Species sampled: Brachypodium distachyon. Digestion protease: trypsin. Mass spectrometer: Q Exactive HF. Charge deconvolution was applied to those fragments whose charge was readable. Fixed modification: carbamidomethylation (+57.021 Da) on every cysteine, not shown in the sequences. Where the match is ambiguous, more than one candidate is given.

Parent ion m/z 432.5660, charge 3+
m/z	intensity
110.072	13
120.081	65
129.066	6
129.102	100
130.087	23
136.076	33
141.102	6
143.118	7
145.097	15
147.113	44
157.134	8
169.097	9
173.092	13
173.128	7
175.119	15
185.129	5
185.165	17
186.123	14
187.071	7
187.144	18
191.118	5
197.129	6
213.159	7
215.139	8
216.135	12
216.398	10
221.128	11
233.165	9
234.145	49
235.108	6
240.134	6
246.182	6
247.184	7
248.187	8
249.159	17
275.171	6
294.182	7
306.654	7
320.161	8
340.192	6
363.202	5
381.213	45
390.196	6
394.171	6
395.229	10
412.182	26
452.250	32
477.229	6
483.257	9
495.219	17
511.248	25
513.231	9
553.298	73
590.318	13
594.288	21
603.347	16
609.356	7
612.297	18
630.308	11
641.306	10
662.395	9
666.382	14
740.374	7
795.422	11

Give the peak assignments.
y(1)+ +K 147.113, y(2)+ +S 234.145, y(3)+ +F 381.213, y(4)+ +A 452.250, y(5)+ +T 553.298, y(6)+ +I 666.382, b(2)+ +EG 187.071, b(6)+ 630.308, y(1)-H2O+ 129.102, y(1)-NH3+ 130.087, y(2)-H2O+ 216.135, y(3)-H2O+ 363.202, b(4)-H2O+ 412.182, b(5)-H2O+ 511.248, b(6)-H2O+ 612.297, b(6)-H2O++ 306.654, int TA-CO 145.097, int TA 173.092, int GK 186.123, int TI-CO 187.144, int TI-H2O 197.129, int TI 215.139, int FS 235.108, int TAF 320.161, F immonium 120.081

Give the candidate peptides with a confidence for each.
EGKDVTITAFSK
P(correct): 0.99

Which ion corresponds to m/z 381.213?
Peak m/z 381.213 -> y(3)+: the last 3 residues (FSK), charge 1+.

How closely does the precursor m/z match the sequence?
The mass error is -0.5 ppm, as the calculated m/z is 432.5662.

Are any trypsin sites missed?
1 missed: after K3.